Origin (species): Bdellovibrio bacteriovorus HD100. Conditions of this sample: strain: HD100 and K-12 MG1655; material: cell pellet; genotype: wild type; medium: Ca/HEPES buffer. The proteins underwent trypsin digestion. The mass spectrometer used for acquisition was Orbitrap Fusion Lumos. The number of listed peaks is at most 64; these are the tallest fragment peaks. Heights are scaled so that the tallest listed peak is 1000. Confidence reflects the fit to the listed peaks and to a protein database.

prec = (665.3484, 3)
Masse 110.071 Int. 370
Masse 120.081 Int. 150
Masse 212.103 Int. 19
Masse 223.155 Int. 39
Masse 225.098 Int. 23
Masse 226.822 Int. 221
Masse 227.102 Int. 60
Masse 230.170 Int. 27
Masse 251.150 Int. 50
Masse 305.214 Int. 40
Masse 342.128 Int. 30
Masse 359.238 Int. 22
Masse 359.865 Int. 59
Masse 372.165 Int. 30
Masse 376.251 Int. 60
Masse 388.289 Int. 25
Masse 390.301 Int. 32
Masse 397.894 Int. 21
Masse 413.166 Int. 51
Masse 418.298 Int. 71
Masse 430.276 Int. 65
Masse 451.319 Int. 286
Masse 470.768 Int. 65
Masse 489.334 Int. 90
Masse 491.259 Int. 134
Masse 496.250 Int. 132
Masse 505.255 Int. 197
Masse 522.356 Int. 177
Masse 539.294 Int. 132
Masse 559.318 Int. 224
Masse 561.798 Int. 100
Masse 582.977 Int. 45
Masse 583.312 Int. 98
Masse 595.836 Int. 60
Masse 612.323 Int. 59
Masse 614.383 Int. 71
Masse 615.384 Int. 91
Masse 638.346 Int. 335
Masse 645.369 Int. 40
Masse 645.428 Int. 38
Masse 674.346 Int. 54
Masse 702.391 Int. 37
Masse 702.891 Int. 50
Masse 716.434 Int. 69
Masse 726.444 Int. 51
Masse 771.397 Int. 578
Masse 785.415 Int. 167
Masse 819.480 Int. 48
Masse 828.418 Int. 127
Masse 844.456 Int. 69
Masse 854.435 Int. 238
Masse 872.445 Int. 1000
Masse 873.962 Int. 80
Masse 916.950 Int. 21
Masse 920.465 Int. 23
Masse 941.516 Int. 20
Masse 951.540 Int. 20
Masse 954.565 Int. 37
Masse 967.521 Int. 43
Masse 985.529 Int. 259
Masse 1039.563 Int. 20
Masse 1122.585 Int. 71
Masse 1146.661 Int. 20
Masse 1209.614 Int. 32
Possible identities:
* [+304.2071]-AFDFSHLTPDEALAR, 0.99
PTMs: a TMTpro tag on the N-terminus
Elemental formula: C84[13C]7H137N21[15N]2O27
Theoretical neutral mass: 1993.0230 Da
Bond coverage: 11 of 14
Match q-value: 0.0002
Taxon: Bdellovibrio bacteriovorus
Order not fixed by the main ion series: F2-D3, L13-R15
Annotated peaks:
Masse 110.071 Int. 370 Imm-H
Masse 120.081 Int. 150 Imm-F
Masse 212.103 Int. 19 none
Masse 223.155 Int. 39 int HL-CO
Masse 225.098 Int. 23 int SH
Masse 226.822 Int. 221 none
Masse 227.102 Int. 60 none
Masse 230.170 Int. 27 none
Masse 251.150 Int. 50 int HL
Masse 305.214 Int. 40 whole tag
Masse 342.128 Int. 30 int PDE
Masse 359.238 Int. 22 y3
Masse 359.865 Int. 59 none
Masse 372.165 Int. 30 int FSH
Masse 376.251 Int. 60 b1
Masse 388.289 Int. 25 none
Masse 390.301 Int. 32 none
Masse 397.894 Int. 21 none
Masse 413.166 Int. 51 int PDEA
Masse 418.298 Int. 71 none
Masse 430.276 Int. 65 y4
Masse 451.319 Int. 286 none
Masse 470.768 Int. 65 none
Masse 489.334 Int. 90 none
Masse 491.259 Int. 134 none
Masse 496.250 Int. 132 b6-H2O++
Masse 505.255 Int. 197 b6++
Masse 522.356 Int. 177 none
Masse 539.294 Int. 132 none
Masse 559.318 Int. 224 y5
Masse 561.798 Int. 100 b7++
Masse 582.977 Int. 45 none
Masse 583.312 Int. 98 none
Masse 595.836 Int. 60 none
Masse 612.323 Int. 59 b8++
Masse 614.383 Int. 71 none
Masse 615.384 Int. 91 none
Masse 638.346 Int. 335 b3
Masse 645.369 Int. 40 none
Masse 645.428 Int. 38 none
Masse 674.346 Int. 54 y6
Masse 702.391 Int. 37 none
Masse 702.891 Int. 50 none
Masse 716.434 Int. 69 none
Masse 726.444 Int. 51 none
Masse 771.397 Int. 578 y7
Masse 785.415 Int. 167 b4
Masse 819.480 Int. 48 none
Masse 828.418 Int. 127 none
Masse 844.456 Int. 69 a5
Masse 854.435 Int. 238 b5-H2O
Masse 872.445 Int. 1000 b5
Masse 873.962 Int. 80 none
Masse 916.950 Int. 21 none
Masse 920.465 Int. 23 none
Masse 941.516 Int. 20 none
Masse 951.540 Int. 20 none
Masse 954.565 Int. 37 none
Masse 967.521 Int. 43 y9-H2O
Masse 985.529 Int. 259 y9
Masse 1039.563 Int. 20 none
Masse 1122.585 Int. 71 b7
Masse 1146.661 Int. 20 none
Masse 1209.614 Int. 32 y11